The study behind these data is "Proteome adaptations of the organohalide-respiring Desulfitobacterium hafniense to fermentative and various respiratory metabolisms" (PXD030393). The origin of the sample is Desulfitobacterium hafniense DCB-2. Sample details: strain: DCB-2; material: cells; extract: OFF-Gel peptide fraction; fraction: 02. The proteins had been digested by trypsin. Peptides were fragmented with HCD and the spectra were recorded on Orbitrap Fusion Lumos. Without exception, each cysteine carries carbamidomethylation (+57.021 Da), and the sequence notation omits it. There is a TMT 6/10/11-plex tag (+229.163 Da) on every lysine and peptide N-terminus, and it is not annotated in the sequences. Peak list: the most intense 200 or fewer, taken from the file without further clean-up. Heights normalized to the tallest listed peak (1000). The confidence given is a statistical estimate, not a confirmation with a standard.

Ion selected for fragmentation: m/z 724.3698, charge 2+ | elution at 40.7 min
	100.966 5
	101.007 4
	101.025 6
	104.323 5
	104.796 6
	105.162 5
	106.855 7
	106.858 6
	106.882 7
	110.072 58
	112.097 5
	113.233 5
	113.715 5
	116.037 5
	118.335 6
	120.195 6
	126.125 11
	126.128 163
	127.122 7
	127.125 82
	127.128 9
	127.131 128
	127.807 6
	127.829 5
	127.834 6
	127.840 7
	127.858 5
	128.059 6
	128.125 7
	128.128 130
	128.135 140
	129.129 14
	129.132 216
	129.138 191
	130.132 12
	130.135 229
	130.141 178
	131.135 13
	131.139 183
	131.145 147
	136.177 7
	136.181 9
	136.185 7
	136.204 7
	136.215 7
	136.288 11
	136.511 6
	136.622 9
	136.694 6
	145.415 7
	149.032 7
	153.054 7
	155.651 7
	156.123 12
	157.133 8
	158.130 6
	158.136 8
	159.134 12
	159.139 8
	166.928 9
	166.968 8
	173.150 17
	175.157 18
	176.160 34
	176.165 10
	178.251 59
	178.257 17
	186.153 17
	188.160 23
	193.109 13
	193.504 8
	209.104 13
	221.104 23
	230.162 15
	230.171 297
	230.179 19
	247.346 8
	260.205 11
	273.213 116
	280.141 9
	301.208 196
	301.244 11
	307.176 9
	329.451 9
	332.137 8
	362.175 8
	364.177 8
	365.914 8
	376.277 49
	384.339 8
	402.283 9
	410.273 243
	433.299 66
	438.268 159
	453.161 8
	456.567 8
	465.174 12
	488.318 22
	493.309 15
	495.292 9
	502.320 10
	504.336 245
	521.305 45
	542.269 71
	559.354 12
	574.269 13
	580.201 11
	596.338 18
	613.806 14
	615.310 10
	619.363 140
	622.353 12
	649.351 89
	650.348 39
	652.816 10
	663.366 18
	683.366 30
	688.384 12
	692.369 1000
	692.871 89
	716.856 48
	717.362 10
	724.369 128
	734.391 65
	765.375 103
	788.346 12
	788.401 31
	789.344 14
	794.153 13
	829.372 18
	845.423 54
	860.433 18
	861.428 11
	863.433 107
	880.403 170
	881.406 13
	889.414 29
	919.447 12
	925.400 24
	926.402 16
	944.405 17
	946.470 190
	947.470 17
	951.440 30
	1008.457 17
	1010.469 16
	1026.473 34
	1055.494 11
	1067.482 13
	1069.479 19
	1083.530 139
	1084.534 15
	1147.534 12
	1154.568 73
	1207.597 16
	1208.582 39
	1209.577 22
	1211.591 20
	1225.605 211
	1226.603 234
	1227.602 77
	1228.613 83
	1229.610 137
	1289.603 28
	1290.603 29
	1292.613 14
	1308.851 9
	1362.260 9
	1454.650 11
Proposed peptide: AHM(+15.99)EDDAGK - confident
PTMs: oxidation on M3 | Formula: C54[13C]8H100N14[15N]2O21S | Theoretical neutral mass: 1446.7179 Da | Precursor error: +5.0 ppm | Explained intensity: 71% | Protein match: Aspartyl/glutamyl-tRNA(Asn/Gln) amidotransferase subunit B (gatB, B8FP47) | Location: 125-133 | Species: Desulfitobacterium hafniense | Observed mass: 1446.725 Da | Residues the ladder does not order: none
Matched peaks: 376.28 is y1 +K, 433.30 is y2 +G, 504.34 is y3 +A, 619.36 is y4 +D, 734.39 is y5 +D, 863.43 is y6 +E, 1010.47 is y7 +M(+15.99), 1147.53 is y8 +H, 574.27 is y8(2+), 301.21 is b1 +A, 438.27 is b2 +H, 829.37 is b5 +M(+15.99)ED, 944.41 is b6 +D, 845.42 is y6-H2O, 946.47 is y7-CH4SO, 1083.53 is y8-CH4SO, 542.27 is y8-CH4SO(2+), 521.31 is b3-CH4SO, 650.35 is b4-CH4SO, 765.38 is b5-CH4SO, 880.40 is b6-CH4SO, 951.44 is b7-CH4SO, 1008.46 is b8-CH4SO, 273.21 is a1, 410.27 is a2, 692.37 is precursor-CH4SO(2+), 724.37 is precursor(2+), 110.07 is imm H, 230.17 is cleaved tag, 126.13 is reporter, 126.13 is reporter, 127.12 is reporter, 127.13 is reporter, 127.13 is reporter, 127.13 is reporter, 128.13 is reporter, 128.13 is reporter, 128.14 is reporter, 129.13 is reporter, 129.13 is reporter, 129.14 is reporter, 130.13 is reporter, 130.14 is reporter, 130.14 is reporter, 131.14 is reporter, 131.14 is reporter, 131.15 is reporter, 692.87 is precursor-CH4SO(2+) M+1, 881.41 is b6-CH4SO M+1, 947.47 is y7-CH4SO M+1, 1084.53 is y8-CH4SO M+1